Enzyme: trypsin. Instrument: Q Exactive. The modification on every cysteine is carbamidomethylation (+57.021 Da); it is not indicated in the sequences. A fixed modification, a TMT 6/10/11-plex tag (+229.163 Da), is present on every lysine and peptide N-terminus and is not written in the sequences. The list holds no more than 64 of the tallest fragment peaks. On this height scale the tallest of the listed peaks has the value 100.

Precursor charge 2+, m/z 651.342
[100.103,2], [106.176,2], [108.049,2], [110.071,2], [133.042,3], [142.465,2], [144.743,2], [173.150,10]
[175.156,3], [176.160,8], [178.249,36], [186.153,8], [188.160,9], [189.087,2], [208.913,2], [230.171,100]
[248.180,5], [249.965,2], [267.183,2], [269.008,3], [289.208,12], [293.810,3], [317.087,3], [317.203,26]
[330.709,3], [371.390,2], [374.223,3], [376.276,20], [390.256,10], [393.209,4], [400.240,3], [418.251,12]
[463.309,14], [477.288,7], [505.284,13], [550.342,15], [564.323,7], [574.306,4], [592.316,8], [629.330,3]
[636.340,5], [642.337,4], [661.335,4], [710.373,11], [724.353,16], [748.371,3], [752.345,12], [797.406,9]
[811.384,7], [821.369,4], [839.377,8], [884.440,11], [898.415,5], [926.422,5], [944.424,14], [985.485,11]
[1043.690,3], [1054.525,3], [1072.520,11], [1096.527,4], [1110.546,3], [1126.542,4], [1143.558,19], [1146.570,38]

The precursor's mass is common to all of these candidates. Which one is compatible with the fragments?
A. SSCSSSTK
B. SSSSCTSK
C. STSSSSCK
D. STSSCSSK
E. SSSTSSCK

Option: D; peptide: STSSCSSK. b and y ion matches: 4 for A, 6 for B, 10 for C, 13 for D and 6 for E.

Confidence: high, 99%
Assigned peaks:
133.042,imm. C(cam)
230.171,intact tag
289.208,a1
317.203,b1
376.276,y1
390.256,a2
400.240,b2-H2O
418.251,b2
463.309,y2
477.288,a3
505.284,b3
550.342,y3
564.323,a4
574.306,b4-H2O
592.316,b4
642.337,p-H2O^2+
710.373,y4
724.353,a5
752.345,b5
797.406,y5
811.384,a6
821.369,b6-H2O
839.377,b6
884.440,y6
985.485,y7